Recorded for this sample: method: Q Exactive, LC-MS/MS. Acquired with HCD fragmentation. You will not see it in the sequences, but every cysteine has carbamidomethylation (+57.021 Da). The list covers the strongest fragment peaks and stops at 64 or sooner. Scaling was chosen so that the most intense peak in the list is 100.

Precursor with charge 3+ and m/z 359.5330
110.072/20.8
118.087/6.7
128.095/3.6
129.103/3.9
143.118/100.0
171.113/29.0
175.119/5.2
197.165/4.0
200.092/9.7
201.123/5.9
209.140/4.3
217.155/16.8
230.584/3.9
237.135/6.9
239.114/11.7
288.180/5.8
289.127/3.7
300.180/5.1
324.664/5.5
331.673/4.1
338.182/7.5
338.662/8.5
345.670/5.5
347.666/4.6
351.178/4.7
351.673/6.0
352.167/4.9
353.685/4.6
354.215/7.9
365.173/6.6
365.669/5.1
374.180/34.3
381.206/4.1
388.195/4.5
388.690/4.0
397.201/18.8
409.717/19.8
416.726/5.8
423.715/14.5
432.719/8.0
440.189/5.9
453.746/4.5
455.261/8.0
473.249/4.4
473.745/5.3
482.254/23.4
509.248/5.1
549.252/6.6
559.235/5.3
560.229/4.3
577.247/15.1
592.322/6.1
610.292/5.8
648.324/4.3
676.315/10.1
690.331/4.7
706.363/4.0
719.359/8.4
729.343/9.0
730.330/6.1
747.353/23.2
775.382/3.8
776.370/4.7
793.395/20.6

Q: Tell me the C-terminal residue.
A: Valine, i.e. V.

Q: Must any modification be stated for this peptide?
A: No reportable modification.

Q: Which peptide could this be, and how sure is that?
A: LGISNHTHVV [99%]

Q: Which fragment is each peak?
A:
143.118	a2
171.113	b2
482.254	y9^2
110.072	H immonium
793.395	y7
397.201	y7^2
217.155	y2
239.114	int(HT)
455.261	y4
354.215	y3
338.182	int(THV)
237.135	int(HV)
118.087	y1
592.322	y5
440.189	int(SNHT)
201.123	int(IS)
473.745	y9-NH3^2
776.370	y7-NH3
353.685	y6^2
388.195	y7-H2O^2
453.746	y8^2
473.249	y9-H2O^2
209.140	int(HV-CO)
388.690	y7-NH3^2
706.363	y6
775.382	y7-H2O

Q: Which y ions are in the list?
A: y1, y2, y3, y4, y5, y6, y7, y8 and y9.

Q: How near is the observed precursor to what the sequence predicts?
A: The computed m/z is 359.5331; the error is therefore -0.3 ppm.

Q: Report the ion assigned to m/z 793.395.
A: The ion observed at m/z 793.395 is y7. It represents the last 7 residues (SNHTHVV), charge 1+.